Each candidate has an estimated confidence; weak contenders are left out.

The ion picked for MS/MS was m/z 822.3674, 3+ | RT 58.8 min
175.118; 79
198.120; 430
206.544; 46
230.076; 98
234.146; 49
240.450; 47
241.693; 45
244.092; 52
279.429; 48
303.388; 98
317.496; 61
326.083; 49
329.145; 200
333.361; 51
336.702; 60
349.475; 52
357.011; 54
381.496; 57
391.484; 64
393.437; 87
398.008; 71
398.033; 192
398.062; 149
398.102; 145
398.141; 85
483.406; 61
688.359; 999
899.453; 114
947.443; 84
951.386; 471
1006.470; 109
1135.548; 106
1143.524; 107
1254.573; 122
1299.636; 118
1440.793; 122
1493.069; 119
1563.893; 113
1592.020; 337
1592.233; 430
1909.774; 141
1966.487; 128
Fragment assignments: {"y1": 175.118, "int(DGA)": 244.092, "y6": 688.359, "y9-CH4SO": 899.453, "y17^2+": 947.443, "b8": 951.386, "y11-CH4SO": 1143.524}
Match: SPWSNTYDPPLEDGAM[Oxidation]PSESLR (prob. 60%); else anything else (prob. 40%)
Measured neutral mass: 2464.080 Da

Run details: Species: Schistosoma mansoni. Conditions of this sample: material: esophageal fragment of adult worm; time: adult, 45 days after mouse infection. The proteins had been digested by trypsin. What were the spectra measured on? Q Exactive HF.